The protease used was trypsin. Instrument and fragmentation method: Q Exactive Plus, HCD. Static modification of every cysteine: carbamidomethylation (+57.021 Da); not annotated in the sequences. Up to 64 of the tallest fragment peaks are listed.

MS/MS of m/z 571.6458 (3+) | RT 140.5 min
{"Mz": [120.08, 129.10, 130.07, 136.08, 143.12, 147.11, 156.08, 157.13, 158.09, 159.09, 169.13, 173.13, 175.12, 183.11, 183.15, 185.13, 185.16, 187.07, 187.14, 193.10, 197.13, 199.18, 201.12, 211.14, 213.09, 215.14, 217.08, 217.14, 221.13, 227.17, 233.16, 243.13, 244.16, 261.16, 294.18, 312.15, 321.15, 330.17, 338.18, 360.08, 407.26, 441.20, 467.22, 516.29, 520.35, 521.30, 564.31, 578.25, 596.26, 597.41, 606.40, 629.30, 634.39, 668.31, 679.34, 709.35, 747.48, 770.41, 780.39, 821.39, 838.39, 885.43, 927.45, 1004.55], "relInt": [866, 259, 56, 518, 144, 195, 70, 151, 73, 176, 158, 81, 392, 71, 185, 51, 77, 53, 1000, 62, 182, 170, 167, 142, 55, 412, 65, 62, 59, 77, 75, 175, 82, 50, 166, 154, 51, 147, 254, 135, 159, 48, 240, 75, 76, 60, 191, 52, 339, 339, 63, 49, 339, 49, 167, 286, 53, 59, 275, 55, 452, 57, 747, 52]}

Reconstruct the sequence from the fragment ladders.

The precursor at m/z 571.6458 with charge 3+ has a neutral mass of 1711.916 Da.

y ions in order from the C-terminus, measured from water plus a proton (19.018):
y1 175.12: +156.10 = R
y2 338.18: +163.06 = Y
y3 467.22: +129.04 = E
y4 596.26: +129.04 = E
y5 709.35: +113.09 = L/I
y6 838.39: +129.04 = E
Spacing between the final y ion and MH+: 874.53 = a gap that this step does not resolve

b series, reading in from the N-terminus, initial value a proton (1.007):
b2 211.14: +210.13 = a gap, perhaps L/I + P
b4 407.26: +196.12 = a gap, perhaps P + V
b5 520.35: +113.09 = L/I
b6 634.39: +114.04 = N
b7 747.48: +113.09 = L/I

Across the two ladders, b 747.48 to the complement of y 838.39: 128.06 = Q

Putting the steps together: <gap 210.13><gap 196.12>LNLQELEEYR. This is not a full sequence. Each L may be isoleucine.

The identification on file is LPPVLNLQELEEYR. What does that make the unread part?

Gap 210.13 -> LP (210.137)
Gap 196.12 -> PV (196.121)
The peptide's calculated mass is 1711.914 Da.

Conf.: very strong, 99%
Peak identities: {"175.12": "y1", "338.18": "y2", "467.22": "y3", "596.26": "y4", "709.35": "y5", "838.39": "y6", "211.14": "b2", "407.26": "b4", "520.35": "b5", "634.39": "b6", "747.48": "b7", "158.09": "y1-NH3", "321.15": "y2-NH3", "578.25": "y4-H2O", "183.15": "a2", "606.40": "a6", "294.18": "PPV internal", "521.30": "PPVLN internal", "136.08": "imm. Y"}
Apparently also in the isolation window: TLFTDLFER, 2+, precursor 571.30. Ions: b2 215.14, y4 564.31, y5 679.34, y6 780.39, y7 927.45